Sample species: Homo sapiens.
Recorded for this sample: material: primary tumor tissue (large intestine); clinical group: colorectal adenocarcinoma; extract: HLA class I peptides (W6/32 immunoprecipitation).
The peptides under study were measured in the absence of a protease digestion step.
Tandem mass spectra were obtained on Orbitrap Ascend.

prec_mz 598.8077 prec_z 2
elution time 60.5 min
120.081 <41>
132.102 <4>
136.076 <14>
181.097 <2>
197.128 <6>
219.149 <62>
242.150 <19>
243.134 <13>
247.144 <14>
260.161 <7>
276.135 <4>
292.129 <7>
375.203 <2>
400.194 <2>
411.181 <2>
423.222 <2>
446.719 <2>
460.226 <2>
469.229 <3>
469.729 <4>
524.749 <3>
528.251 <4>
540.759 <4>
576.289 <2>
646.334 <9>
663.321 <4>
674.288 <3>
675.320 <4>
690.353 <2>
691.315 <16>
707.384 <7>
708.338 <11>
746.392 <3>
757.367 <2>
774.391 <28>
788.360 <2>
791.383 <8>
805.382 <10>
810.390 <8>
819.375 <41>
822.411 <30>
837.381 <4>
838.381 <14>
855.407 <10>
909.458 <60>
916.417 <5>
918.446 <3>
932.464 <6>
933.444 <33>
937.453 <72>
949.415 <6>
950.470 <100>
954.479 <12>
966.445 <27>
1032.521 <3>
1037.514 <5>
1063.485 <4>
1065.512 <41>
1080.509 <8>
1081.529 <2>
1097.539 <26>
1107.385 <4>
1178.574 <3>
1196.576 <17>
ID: VFQDRQYQI
Probability: 0.99
Calculated monoisotopic mass: 1195.5986 Da; Residues the ladder does not order: none
Assignments:
120.081: imm(F)
132.102: y1+
136.076: imm(Y)
219.149: a2+
242.150: y2-H2O+
243.134: y2-NH3+
247.144: b2+
260.161: y2+
276.135: int FQ
292.129: int QY
375.203: b3+
400.194: int QDR
423.222: y3+
460.226: b7-H2O++
469.229: b7++
524.749: b8-NH3++
528.251: int QDRQ
540.759: y8-NH3++
576.289: int RQYQ
646.334: b5+
690.353: y5-NH3+
707.384: y5+
746.392: a6+
757.367: b6-NH3+
774.391: b6+
805.382: y6-NH3+
822.411: y6+
909.458: a7+
932.464: y7-H2O+
933.444: y7-NH3+
937.453: b7+
950.470: y7+
1037.514: a8+
1065.512: b8+
1080.509: y8-NH3+
1097.539: y8+